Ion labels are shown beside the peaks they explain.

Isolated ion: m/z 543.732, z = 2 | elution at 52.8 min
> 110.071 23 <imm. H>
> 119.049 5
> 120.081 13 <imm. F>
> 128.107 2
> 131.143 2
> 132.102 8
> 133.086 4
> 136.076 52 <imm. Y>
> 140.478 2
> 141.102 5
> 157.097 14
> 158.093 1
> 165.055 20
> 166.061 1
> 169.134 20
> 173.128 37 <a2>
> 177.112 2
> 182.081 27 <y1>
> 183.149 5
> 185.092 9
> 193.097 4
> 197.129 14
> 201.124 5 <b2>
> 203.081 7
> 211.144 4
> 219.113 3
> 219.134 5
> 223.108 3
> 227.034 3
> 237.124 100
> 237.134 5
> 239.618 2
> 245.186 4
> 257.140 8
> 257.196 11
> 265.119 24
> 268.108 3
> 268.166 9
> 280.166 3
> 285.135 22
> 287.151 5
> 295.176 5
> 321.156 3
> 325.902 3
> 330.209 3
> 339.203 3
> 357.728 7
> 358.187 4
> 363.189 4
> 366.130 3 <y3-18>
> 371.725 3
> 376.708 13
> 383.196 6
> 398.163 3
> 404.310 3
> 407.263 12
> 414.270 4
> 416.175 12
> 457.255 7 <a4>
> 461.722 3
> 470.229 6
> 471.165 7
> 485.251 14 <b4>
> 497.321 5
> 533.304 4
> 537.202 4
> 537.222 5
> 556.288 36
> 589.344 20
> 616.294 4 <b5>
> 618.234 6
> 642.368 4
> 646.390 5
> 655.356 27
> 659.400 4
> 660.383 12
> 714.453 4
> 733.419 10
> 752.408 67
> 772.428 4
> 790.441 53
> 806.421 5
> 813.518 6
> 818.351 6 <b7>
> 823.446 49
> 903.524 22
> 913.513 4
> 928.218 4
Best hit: SIFHMSDSY, 95%
Mods: none
Calculated mass: 1085.4488 Da
Backbone bonds with an ion: 5 of 8
Source protein: Protein RRP5 homolog (PDCD11, Q14690)
Organism: Homo sapiens
Residues whose order the peaks leave open: S1-I2, F3-H4, S6-D7
Probable second peptide in the scan: SPLGSLARSSL [z=2] - y1 132.102, b2 185.092, y2 219.134, y5 533.304, y6 646.390, y7 733.419, y8 790.441, y9 903.524

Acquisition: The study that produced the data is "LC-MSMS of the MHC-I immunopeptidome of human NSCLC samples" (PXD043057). Derived from Homo sapiens. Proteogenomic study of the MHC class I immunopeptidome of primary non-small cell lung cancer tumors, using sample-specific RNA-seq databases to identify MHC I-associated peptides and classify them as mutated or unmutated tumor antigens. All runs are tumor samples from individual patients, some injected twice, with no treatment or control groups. Recorded for this sample: material: lung tumor tissue; clinical group: non-small cell lung carcinoma; extract: MHC class I immunoprecipitation (W6/32), eluted peptides. Digestion enzyme: none used. What were the spectra measured on? orbitrap.